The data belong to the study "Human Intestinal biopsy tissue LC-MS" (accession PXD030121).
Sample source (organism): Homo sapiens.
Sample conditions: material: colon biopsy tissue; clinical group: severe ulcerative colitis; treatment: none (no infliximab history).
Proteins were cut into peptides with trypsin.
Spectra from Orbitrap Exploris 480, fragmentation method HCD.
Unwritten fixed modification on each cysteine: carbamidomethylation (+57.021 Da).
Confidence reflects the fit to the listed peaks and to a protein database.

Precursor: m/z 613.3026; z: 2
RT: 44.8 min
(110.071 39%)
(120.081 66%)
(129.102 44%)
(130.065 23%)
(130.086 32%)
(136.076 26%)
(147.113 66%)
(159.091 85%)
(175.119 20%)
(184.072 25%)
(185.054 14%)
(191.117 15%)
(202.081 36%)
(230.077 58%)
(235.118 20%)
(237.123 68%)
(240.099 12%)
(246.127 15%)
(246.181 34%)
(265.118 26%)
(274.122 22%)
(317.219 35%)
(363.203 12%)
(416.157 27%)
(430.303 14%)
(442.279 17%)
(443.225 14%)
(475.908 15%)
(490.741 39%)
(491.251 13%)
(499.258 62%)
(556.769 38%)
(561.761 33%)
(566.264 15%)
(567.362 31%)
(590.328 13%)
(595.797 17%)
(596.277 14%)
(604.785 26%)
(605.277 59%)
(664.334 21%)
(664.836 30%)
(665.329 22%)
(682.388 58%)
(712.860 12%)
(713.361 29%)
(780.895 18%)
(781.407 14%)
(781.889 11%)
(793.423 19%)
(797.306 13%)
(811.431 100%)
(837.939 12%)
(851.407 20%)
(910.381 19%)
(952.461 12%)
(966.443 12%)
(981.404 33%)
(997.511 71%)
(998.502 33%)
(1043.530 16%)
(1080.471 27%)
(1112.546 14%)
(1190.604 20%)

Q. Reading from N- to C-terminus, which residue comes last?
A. Lysine, K.

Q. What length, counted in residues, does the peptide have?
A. 10 residues in total.

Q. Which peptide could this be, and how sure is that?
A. NNWEDHLAVK
Posterior probability: 0.99
Other contenders: none close

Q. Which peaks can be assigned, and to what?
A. 147.11 -> y1, 246.18 -> y2, 317.22 -> y3, 430.30 -> y4, 567.36 -> y5, 682.39 -> y6, 811.43 -> y7, 997.51 -> y8, 499.26 -> y8++, 129.10 -> y1-H2O, 130.09 -> y1-NH3, 793.42 -> y7-H2O, 490.74 -> y8-NH3++, 604.79 -> prec-NH3++, 110.07 -> imm. H, 159.09 -> imm. W

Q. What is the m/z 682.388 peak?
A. m/z 682.388 is identified as y6, representing the last 6 residues (DHLAVK), charge 1+.

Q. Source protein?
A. Putative heat shock protein HSP 90-alpha A5 (HSP90AA5P, Q58FG0), residues 142 to 151.